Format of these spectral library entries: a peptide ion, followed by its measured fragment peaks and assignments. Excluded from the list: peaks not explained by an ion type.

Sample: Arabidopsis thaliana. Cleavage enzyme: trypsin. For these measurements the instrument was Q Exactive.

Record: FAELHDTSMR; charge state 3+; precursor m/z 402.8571
{158.092, 4} y1-NH3|{173.092, 10} internal AE-CO|{175.119, 13} y1|{189.086, 1} internal TS|{191.118, 21} a2|{201.087, 18} internal AE|{215.139, 8} internal EL-CO|{219.113, 10} b2
{223.155, 4} internal LH-CO|{225.122, 1} internal EL-H2O|{243.134, 1} internal EL|{251.151, 8} internal LH|{253.092, 10} internal HD|{289.132, 2} y2-NH3|{306.160, 2} y2|{348.157, 2} b3
{362.181, 6} internal ELH-H2O|{364.661, 9} y6-H2O^2|{366.176, 3} internal LHD|{373.666, 100} y6^2|{376.164, 3} y3-NH3|{380.193, 4} internal ELH|{393.189, 7} y3|{421.204, 2} y7-H2O^2
{430.208, 38} y7^2|{451.231, 3} internal AELH|{476.230, 5} y4-H2O|{485.724, 32} y8-H2O^2|{494.238, 48} y4|{494.728, 13} y8^2|{521.244, 3} y9-H2O^2|{530.248, 65} y9^2
{591.253, 6} y5-H2O|{609.266, 85} y5|{728.313, 4} y6-H2O|{729.294, 2} y6-NH3|{746.324, 49} y6|{859.405, 15} y7
Estimated confidence: confident, 99%

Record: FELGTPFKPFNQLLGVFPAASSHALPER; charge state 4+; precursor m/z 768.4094
{157.108, 3} y1-H2O|{171.113, 4} internal LG|{175.119, 9} y1|{199.179, 4} internal LL-CO|{227.175, 3} internal LL|{245.128, 7} internal PF|{249.123, 28} a2|{270.180, 6} internal LGV
{277.118, 37} b2|{362.203, 6} a3|{373.223, 10} internal PFK|{379.198, 3} y11^3|{390.200, 6} b3|{401.214, 19} y3|{484.248, 6} y9^2|{487.225, 5} internal PFNQ
{514.296, 7} y4|{520.271, 4} a5|{530.264, 4} b5-H2O|{548.270, 5} b5|{568.295, 100} y11^2|{585.333, 6} y5|{641.830, 45} y12^2|{694.851, 8} b12-H2O^2
{703.857, 8} b12^2|{719.872, 28} y14^2|{722.392, 7} y6|{776.418, 25} y15^2|{809.419, 9} y7|{841.784, 22} y23^3|{896.453, 14} y8|{967.501, 13} y9
{1038.527, 19} y10|{1135.583, 89} y11|{1282.649, 23} y12|{1388.748, 7} y26-H2O^2|{1406.710, 6} b12|{1438.727, 9} y14
Estimated confidence: confident, 99%

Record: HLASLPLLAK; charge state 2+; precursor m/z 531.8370
{147.113, 17} y1|{183.150, 7} internal LP-CO|{200.139, 6} y2-H2O|{211.145, 12} internal LP|{218.150, 33} y2|{223.156, 99} a2|{251.150, 100} b2|{254.150, 6} internal LAS-H2O
{272.161, 6} internal LAS|{304.177, 17} b3-H2O|{310.181, 26} b6^2|{322.188, 11} b3|{324.227, 18} internal LPL|{331.234, 16} y3|{369.210, 6} internal ASLP|{391.205, 8} b4-H2O
{395.265, 8} internal PLLA|{409.217, 9} b4|{504.293, 14} b5-H2O|{522.307, 45} b5|{541.368, 49} y5|{714.427, 17} b7-H2O|{732.437, 60} b7|{741.494, 16} y7
{812.523, 99} y8|{845.520, 9} b8|{925.609, 36} y9
Estimated confidence: confident, 99%

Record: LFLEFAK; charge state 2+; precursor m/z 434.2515
{147.112, 11} y1|{200.138, 4} y2-H2O|{215.139, 6} internal LE-CO|{218.150, 20} y2|{233.164, 67} a2|{243.133, 22} internal LE|{249.123, 3} internal EF-CO|{261.161, 20} b2
{277.118, 5} internal EF|{365.217, 43} y3|{390.201, 30} internal FLE|{461.237, 7} internal LEFA|{476.251, 7} y4-H2O|{494.261, 23} y4|{537.267, 5} internal FLEF|{607.343, 100} y5
{754.412, 58} y6
Estimated confidence: confident, 99%